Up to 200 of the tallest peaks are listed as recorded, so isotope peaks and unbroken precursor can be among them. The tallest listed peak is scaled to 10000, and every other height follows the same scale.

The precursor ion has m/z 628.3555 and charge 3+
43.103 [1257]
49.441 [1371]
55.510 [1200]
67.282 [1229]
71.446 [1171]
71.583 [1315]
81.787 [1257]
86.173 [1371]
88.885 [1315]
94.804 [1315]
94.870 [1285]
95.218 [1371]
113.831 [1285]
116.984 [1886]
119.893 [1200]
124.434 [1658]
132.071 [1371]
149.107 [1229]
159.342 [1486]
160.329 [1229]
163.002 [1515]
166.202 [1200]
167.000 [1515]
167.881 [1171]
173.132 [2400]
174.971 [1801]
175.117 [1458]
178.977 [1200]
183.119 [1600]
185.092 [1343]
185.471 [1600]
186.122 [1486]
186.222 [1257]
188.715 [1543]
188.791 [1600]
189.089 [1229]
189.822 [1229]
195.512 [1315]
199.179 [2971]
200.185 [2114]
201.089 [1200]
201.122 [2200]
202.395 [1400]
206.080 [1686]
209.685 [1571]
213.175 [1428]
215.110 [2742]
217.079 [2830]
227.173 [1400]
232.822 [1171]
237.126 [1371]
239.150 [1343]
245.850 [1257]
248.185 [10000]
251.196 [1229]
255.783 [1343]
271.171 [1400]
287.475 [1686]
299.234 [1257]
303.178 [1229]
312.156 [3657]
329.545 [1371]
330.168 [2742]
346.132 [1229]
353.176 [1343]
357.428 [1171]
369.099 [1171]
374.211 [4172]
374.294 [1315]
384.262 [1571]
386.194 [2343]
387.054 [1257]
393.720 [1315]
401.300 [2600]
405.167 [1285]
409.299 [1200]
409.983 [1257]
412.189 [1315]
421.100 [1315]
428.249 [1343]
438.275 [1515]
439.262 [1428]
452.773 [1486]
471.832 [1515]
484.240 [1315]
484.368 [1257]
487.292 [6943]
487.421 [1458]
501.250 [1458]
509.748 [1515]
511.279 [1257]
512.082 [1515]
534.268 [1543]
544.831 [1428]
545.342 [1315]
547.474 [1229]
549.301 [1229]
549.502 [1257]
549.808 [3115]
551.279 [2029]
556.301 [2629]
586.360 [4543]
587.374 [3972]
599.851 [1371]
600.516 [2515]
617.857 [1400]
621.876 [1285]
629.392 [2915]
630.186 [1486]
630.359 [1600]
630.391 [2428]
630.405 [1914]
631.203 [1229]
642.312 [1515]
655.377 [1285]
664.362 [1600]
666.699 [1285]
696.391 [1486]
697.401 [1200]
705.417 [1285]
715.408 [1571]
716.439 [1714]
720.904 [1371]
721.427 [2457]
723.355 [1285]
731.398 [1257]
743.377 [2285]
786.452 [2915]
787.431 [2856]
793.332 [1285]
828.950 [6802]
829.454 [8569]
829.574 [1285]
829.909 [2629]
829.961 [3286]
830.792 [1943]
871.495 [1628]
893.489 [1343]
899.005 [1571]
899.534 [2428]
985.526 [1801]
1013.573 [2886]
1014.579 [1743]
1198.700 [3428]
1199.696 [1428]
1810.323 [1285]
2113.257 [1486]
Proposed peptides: {"LISELEGKNLAEVIAAGR": 0.99}
Mods: none; Elemental formula: C82H143N23O27; Calculated mass: 1882.0524 Da; Precursor mass error: -4.1 ppm; Matched intensity: 25%; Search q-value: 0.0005; Organism: Chlamydomonas reinhardtii; Order not fixed by the main ion series: S3-E4, G7-K8, A16-G17
Fragment matches: 175.117 y1+; 199.179 a2+; 215.110 y2-NH3+; 227.173 b2+; 303.178 y3+; 374.211 y4+; 393.720 y8++; 428.249 LEGK internal; 487.292 y5+; 549.301 b10++; 586.360 y6+; 599.851 y12++; 664.362 y13++; 715.408 y7+; 720.904 y14++; 786.452 y8+; 828.950 y16++; 829.454 y16++ iso1; 829.961 y16++ iso2; 899.534 y9+; 1013.573 y10+; 1014.579 y10+ iso1; 1198.700 y12+; 1199.696 y12+ iso1

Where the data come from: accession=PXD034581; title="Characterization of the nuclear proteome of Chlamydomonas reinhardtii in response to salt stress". This sample is of Chlamydomonas reinhardtii origin. Recorded for this sample: strain: CC-503 cw92 mt+; material: cells; extract: nuclear proteins; medium: TAP medium; time: 24 h. Proteins were cut into peptides with trypsin. Analysis was carried out on maXis.